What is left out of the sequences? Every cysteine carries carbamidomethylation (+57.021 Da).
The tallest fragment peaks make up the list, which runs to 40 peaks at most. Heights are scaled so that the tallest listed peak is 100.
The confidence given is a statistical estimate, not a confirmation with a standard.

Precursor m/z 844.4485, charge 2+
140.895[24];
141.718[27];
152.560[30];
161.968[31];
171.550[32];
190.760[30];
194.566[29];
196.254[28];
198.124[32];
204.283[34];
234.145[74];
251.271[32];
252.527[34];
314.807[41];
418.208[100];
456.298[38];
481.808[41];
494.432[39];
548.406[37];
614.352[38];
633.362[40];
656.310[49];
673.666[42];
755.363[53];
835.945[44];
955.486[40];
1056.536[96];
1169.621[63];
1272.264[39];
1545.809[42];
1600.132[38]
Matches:
* KSTTTITSIVGYW(ox)SK [40%]
* something unlisted [60%]
Observed mass: 1686.882 Da
Identified fragments:
| m/z | ion |
|---|---|
| 198.124 | b2-H2O |
| 234.145 | y2 |
| 418.208 | y3-H2O |
| 614.352 | b6-H2O |
| 656.310 | y5 |
| 955.486 | y8 |
| 1056.536 | y9 |
| 1169.621 | y10 |

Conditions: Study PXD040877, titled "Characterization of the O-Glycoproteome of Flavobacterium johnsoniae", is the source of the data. Source organism: Flavobacterium johnsoniae UW101. Recorded for this sample: strain: UW101; extract: SDS-PAGE gel bands, trypsin digest. The protein sample was treated with trypsin for digestion. The data come from Orbitrap Fusion Lumos.